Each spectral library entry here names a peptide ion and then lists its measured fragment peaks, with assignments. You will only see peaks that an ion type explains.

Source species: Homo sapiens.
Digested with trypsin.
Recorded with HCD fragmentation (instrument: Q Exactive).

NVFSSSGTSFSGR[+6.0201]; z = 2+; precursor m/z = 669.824
120.08:31.7 [imm F]
181.14:5.4 [y1]
186.12:100.0 [a2]
207.11:9.3 [internal FS-CO]
214.12:44.1 [b2]
235.11:7.1 [internal FS]
325.19:5.7 [y3]
361.19:17.2 [b3]
559.29:12.3 [y5]
660.34:5.8 [y6]
717.37:22.2 [y7]
804.40:22.3 [y8]
891.43:32.8 [y9]
978.46:46.0 [y10]
1107.51:7.3 [y11-H2O]
1125.53:83.4 [y11]
Estimated confidence: 99%

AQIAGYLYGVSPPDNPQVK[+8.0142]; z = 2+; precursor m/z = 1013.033
101.07:6.8 [imm Q]
136.08:11.7 [imm Y]
183.08:9.2 [b2-NH3]
200.10:56.8 [b2]
292.13:8.4 [internal AGY]
313.19:19.6 [b3]
405.21:7.6 [internal IAGY]
424.18:14.5 [internal PPDN]
441.25:7.1 [b5]
479.31:33.6 [y4]
593.35:32.3 [y5]
604.30:13.3 [b6]
700.36:8.4 [b7-NH3]
717.39:6.8 [b7]
902.49:100.0 [y8]
989.51:48.0 [y9]
1088.57:10.6 [y10]
1145.61:41.7 [y11]
1308.66:25.7 [y12]
1641.81:10.2 [y15]
Estimated confidence: 99%

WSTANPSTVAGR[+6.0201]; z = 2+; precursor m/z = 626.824
159.09:59.6 [imm W]
173.09:4.7 [internal TA]
181.14:5.2 [y1]
246.13:5.3 [a2]
256.11:12.7 [b2-H2O]
274.12:9.1 [b2]
309.20:6.3 [y3]
347.20:6.9 [y7++]
357.16:16.9 [b3-H2O]
408.27:6.2 [y4]
481.76:7.3 [y10-NH3++]
596.34:8.2 [y6]
693.40:100.0 [y7]
807.44:38.9 [y8]
878.49:24.0 [y9]
979.53:24.8 [y10]
1066.56:28.7 [y11]
Estimated confidence: 99%

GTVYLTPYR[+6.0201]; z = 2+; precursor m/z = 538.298
131.08:10.2 [a2]
136.08:41.0 [imm Y]
141.07:13.1 [b2-H2O]
159.08:11.3 [b2]
173.13:5.5 [internal TV-CO]
181.14:15.9 [y1]
201.12:3.1 [internal TV]
240.13:53.3 [b3-H2O]
249.16:6.0 [internal YL-CO]
258.15:11.7 [b3]
261.12:3.3 [internal PY]
263.14:10.7 [y4-NH3++]
277.16:6.3 [internal YL]
327.17:4.2 [y2-NH3]
424.23:17.4 [y3-NH3]
441.26:34.1 [y3]
525.28:6.7 [y4-NH3]
529.79:3.9 [parent-NH3++]
542.30:65.4 [y4]
637.38:10.4 [y5-H2O]
655.39:71.9 [y5]
800.44:4.8 [y6-H2O]
818.45:100.0 [y6]
917.52:16.3 [y7]
Estimated confidence: 99%

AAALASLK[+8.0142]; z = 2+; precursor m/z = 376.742
115.09:100.0 [a2]
137.12:22.0 [y1-H2O]
143.08:65.5 [b2]
155.13:27.8 [y1]
157.13:18.1 [internal AL-CO]
173.13:23.8 [internal SL-CO]
185.13:15.1 [internal AL]
201.12:4.8 [internal SL]
214.12:11.6 [b3]
256.17:8.6 [internal AAL]
268.21:20.0 [y2]
343.20:13.5 [internal ALAS]
355.24:24.4 [y3]
408.27:5.5 [y4-H2O]
426.28:43.6 [y4]
592.39:4.9 [y6-H2O]
610.40:68.3 [y6]
681.44:14.6 [y7]
Estimated confidence: 99%